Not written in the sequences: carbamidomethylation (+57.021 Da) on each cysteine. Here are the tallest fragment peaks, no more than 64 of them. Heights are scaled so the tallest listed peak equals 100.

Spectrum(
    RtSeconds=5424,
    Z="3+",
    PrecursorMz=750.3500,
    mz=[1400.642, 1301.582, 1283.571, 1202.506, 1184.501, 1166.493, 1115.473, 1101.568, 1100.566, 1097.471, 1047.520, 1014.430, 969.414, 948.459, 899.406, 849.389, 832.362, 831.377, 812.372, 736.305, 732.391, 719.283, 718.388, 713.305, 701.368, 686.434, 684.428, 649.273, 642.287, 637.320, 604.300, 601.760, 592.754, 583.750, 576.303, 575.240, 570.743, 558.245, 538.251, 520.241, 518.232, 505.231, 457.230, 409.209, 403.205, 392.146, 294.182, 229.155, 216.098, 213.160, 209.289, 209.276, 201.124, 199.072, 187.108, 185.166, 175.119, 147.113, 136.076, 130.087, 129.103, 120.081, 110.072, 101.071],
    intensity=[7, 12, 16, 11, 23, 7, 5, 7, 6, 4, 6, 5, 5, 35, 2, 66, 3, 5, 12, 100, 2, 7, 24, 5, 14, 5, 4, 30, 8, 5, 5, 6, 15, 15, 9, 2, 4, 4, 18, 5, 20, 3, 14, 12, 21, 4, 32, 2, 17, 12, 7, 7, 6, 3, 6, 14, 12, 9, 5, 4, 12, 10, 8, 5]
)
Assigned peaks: 175.12 = y1, 403.21 = y3, 518.23 = y4, 649.27 = y5, 736.31 = y6, 849.39 = y7, 948.46 = y8, 1047.52 = y9, 216.10 = b2, 713.31 = b6, 812.37 = b7, 899.41 = b8, 1014.43 = b9, 1115.47 = b10, 558.25 = b10^2+, 1202.51 = b11, 601.76 = b11^2+, 1301.58 = b12, 1400.64 = b13, 719.28 = y6-NH3, 831.38 = y7-H2O, 832.36 = y7-NH3, 199.07 = b2-NH3, 1097.47 = b10-H2O, 1184.50 = b11-H2O, 592.75 = b11-H2O^2+, 1283.57 = b12-H2O, 642.29 = b12-H2O^2+, 185.17 = internal-VL-CO, 187.11 = internal-VS, 201.12 = internal-LS, 213.16 = internal-VL, 101.07 = Q immonium, 110.07 = H immonium
Matches:
* SQMQTHVSDTSVVLSMDNNR: very high
Precursor error: +3.1 ppm; Cleavages seen: 14 of 19

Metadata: The sample analysed here came from Homo sapiens. Sample details: material: stimulated saliva; extract: LysC and trypsin digest; method: nano-LC C18 reversed phase, Q Exactive HF, top12 DDA HCD. Note that fragmentation was by HCD.